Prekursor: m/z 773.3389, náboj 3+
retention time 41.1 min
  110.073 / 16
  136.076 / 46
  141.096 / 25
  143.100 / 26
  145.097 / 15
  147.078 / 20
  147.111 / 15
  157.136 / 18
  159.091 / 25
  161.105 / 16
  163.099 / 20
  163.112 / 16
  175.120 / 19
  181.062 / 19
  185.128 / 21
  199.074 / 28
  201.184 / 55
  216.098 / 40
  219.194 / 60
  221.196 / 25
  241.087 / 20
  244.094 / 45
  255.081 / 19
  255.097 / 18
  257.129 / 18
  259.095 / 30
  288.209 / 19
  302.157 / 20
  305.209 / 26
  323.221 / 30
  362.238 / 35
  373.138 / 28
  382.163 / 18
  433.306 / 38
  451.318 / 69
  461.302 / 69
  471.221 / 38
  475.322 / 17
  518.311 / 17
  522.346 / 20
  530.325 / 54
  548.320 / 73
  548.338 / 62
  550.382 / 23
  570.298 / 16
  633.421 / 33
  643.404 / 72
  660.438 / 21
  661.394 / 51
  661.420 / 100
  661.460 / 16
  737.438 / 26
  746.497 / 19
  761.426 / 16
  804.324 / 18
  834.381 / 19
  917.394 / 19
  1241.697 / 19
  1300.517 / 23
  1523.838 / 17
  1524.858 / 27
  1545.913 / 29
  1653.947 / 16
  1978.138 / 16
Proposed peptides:
1. NEELAANYLLDHMHEFDEQ, probability 65%
Neutral mass: 2316.995 Da
Peak annotations: 110.073 immonium H | 136.076 immonium Y | 147.078 y1 | 216.098 a2 | 244.094 b2 | 259.095 y2-NH3 | 373.138 b3 | 804.324 y6 | 1300.517 y10

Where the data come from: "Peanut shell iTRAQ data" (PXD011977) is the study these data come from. Species: Arachis hypogaea. Sample conditions: run type: fraction series; material: shell; extract: high-pH reversed-phase peptide fraction; itraq channels: mixed treatment conditions. Proteins were digested with trypsin. MS used: TripleTOF 5600.